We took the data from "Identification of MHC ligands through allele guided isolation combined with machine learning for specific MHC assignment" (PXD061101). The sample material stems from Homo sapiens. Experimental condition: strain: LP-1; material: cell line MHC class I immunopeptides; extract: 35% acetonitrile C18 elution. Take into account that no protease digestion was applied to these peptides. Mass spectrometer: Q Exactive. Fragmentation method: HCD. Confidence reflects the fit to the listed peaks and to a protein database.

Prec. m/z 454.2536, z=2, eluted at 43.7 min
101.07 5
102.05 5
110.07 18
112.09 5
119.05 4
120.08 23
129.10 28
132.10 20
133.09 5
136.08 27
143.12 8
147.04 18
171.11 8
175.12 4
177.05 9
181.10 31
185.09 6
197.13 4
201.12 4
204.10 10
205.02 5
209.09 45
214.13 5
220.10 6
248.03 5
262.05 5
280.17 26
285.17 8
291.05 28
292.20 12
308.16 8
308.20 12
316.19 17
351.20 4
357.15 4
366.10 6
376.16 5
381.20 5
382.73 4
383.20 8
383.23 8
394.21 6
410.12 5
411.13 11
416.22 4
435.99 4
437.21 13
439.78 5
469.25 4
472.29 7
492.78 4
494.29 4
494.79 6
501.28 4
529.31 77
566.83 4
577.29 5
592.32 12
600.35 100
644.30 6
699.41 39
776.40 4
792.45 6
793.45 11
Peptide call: [-17.0265]-QPVAGRPSL, confident
Mass error: +0.4 ppm; Intensity explained: 55%; Backbone bonds with an ion: 6 of 8; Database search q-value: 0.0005; Precursor neutral mass: 906.493 Da
Marked peaks: immonium Q (101.07); immonium R-17 (112.09); y1 (132.10); int. VA-28 (143.12); int. VA (171.11); a2 (181.10); int. PS (185.09); int. PV (197.13); y2-18 (201.12); b2 (209.09); int. GR (214.13); a3 (280.17); int. AGR (285.17); b3 (308.16); y3 (316.19); y4 (472.29); y5 (529.31); b6 (592.32); y6 (600.35); y7 (699.41); b8 (776.40)